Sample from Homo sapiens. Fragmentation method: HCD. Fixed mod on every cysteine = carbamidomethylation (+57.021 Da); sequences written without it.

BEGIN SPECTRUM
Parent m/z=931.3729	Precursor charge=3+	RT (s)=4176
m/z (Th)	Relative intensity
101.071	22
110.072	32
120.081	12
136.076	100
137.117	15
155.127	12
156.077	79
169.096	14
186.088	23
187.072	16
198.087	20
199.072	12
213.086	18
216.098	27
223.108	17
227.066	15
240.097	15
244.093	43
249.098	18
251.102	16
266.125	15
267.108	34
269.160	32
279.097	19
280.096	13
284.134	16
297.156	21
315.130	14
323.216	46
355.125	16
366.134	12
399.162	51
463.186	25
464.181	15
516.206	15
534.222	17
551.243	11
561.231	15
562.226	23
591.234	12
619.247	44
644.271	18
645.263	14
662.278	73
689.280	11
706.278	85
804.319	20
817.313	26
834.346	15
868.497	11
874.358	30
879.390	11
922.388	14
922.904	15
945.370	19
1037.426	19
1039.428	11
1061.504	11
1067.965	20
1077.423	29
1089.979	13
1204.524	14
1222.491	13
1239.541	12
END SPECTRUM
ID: APSYDQPDYGQQDSYDQQSGYDQH
ID confidence: 99%
Elemental formula: C118H158N32O48
Explained intensity: 68%
Cleavages seen: 13 of 23
Precursor neutral mass: 2791.097 Da
Order not shown by the fragments: A1-P2, S3-D5, P7-D8, G10-Q11, Q12-Y15, D16-Q18
Peak identities:
- y1, 156.077
- y2, 284.134
- y3, 399.162
- y4, 562.226
- y5, 619.247
- y6, 706.278
- y9, 1077.423
- b2, 169.096
- b5, 534.222
- b6, 662.278
- b8, 874.358
- b9, 1037.426
- b11, 1222.491
- y2-18, 266.125
- y2-17, 267.108
- y7-17, 817.313
- y8-17, 945.370
- b5-18, 516.206
- b6-18, 644.271
- internal-GQ, 186.088
- internal-QS-18, 198.087
- internal-PD, 213.086
- internal-QS, 216.098
- internal-SY-28, 223.108
- internal-DQ, 244.093
- internal-SY, 251.102
- internal-YD, 279.097
- internal-PSYD, 463.186
- internal-DYGQ, 464.181
- internal-PDYGQ, 561.231
- imm Q, 101.071
- imm H, 110.072
- imm Y, 136.076